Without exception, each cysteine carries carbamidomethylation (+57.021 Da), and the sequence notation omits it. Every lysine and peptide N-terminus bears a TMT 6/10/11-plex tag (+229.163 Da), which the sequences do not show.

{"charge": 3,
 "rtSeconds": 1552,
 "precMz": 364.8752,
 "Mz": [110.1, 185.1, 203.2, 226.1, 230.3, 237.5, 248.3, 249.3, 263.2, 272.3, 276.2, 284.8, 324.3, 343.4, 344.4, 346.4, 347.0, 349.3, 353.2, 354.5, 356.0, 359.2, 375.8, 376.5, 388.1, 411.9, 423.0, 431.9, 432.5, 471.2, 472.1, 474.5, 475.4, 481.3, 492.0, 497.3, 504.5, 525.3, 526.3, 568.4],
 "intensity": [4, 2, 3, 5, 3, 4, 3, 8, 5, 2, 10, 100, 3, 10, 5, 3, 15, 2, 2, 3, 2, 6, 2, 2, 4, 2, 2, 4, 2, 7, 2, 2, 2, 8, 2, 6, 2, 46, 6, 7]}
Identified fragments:
- immonium H, 110.1
- y_2, 272.3
- y_5^2, 284.8
- y_3, 343.4
- y_6^2, 353.2
- b_5^2, 375.8
- b_2, 388.1
- y_4, 471.2
- y_4 13C, 472.1
- a_3, 497.3
- b_3, 525.3
- b_3 13C, 526.3
- y_5, 568.4
Sequence: TGHPQAPR
How sure: probable, 95%
Chemical formula: C44[13C]4H78N15[15N]O13
Cleavages seen: 5 of 7
Measured neutral mass: 1091.604 Da
Order not fixed by the main ion series: T1-G2, P7-R8

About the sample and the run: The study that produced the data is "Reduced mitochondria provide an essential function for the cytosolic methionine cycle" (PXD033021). Sampled organism(s): Paratrimastix pyriformis. Enzymatic digestion was performed using trypsin. Acquisition: CID on Orbitrap Fusion. Fragment masses are of low resolution, good to about 0.5 m/z.